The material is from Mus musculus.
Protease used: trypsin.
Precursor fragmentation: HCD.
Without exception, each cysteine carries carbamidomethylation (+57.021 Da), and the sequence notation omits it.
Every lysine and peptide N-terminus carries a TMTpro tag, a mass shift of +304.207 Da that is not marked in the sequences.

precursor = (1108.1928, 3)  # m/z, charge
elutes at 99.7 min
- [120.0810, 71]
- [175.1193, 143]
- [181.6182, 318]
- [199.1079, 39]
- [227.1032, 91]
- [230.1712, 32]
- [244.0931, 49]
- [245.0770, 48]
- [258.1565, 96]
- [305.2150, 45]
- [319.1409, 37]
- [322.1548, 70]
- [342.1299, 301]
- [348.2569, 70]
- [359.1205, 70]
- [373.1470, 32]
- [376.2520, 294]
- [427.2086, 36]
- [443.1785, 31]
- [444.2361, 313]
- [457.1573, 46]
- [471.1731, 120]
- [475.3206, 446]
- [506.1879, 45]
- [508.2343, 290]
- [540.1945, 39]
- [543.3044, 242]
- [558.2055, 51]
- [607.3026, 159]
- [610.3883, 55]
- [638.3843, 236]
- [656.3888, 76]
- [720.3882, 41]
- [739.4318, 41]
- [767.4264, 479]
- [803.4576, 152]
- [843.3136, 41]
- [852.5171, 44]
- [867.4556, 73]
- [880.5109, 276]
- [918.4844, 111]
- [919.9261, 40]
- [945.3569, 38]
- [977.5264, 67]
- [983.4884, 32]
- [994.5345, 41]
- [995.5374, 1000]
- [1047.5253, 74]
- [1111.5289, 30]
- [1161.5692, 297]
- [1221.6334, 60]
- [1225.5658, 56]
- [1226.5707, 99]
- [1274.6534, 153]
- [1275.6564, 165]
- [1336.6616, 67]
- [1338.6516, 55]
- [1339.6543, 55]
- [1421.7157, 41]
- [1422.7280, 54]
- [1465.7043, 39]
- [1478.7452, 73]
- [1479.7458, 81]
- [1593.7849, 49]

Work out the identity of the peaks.
175.1193: y1
322.1548: y2
508.2343: y3
607.3026: y4
720.3882: y5
867.4556: y6
1111.5289: y8
1225.5658: y9
1338.6516: y10
376.2520: b1
475.3206: b2
638.3843: b3
767.4264: b4
880.5109: b5
995.5374: b6
1221.6334: b8
1336.6616: b9
1465.7043: b10
258.1565: y2-64
444.2361: y3-64
543.3044: y4-64
656.3888: y5-64
803.4576: y6-64
918.4844: y7-64
1047.5253: y8-64
1161.5692: y9-64
1274.6534: y10-64
1421.7157: y11-64
1478.7452: y12-64
977.5264: b6-18
348.2569: a1
610.3883: a3
739.4318: a4
852.5171: a5
199.1079: PE-28 internal
227.1032: PE internal
244.0931: NE internal
245.0770: ED internal
319.1409: NGF internal
342.1299: DPE internal
359.1205: NED internal
373.1470: SNNG internal
457.1573: DPED internal
471.1731: PEDE internal
506.1879: NEDF internal
558.2055: PEDES internal
120.0810: immonium F
305.2150: whole tag
1275.6564: y10-64 M+1
1339.6543: y10 M+1
1422.7280: y11-64 M+1
1479.7458: y12-64 M+1

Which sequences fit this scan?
{"AVYELDPEDESNNGFINEDFIVWM(+15.99)R": "99%"}

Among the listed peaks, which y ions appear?
y1, y2, y3, y4, y5, y6, y8, y9 and y10.